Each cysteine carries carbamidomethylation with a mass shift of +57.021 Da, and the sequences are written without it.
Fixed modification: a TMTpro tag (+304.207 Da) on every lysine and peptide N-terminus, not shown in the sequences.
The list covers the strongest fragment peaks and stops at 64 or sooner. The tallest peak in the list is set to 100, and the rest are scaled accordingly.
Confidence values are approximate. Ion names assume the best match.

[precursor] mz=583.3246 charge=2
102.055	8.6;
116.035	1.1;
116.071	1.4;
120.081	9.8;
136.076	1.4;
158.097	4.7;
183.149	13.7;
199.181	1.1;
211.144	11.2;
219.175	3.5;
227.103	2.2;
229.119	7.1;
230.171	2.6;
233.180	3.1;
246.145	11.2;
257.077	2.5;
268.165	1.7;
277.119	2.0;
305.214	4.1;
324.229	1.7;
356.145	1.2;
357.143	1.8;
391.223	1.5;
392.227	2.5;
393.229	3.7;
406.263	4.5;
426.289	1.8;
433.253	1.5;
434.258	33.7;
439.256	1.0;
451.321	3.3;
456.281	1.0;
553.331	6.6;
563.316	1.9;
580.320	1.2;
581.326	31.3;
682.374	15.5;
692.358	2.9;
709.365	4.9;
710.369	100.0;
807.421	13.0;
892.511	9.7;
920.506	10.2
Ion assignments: y2 246.145, y4 456.281, b1 434.258, b2 581.326, b3 710.369, b4 807.421, b5 920.506, y1-NH3 116.035, y2-NH3 229.119, y4-NH3 439.256, b2-H2O 563.316, b3-H2O 692.358, a1 406.263, a2 553.331, a3 682.374, a5 892.511, int. PL-CO 183.149, int. PL 211.144, int. EP 227.103, int. FE 277.119, int. PLL 324.229, immonium E 102.055, immonium F 120.081, intact tag 305.214
Best hit: EFEPLLN
Conf.: fairly confident, 95%
Elemental formula: C48[13C]7H85N9[15N]2O16; Precursor error: -0.4 ppm; Protein's organism: Homo sapiens

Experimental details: The sample was taken from Homo sapiens. Recorded for this sample: strain: PC3; fraction: 5. The peptides come from proteins digested with trypsin. Tandem mass spectra were obtained on Q Exactive by means of HCD fragmentation.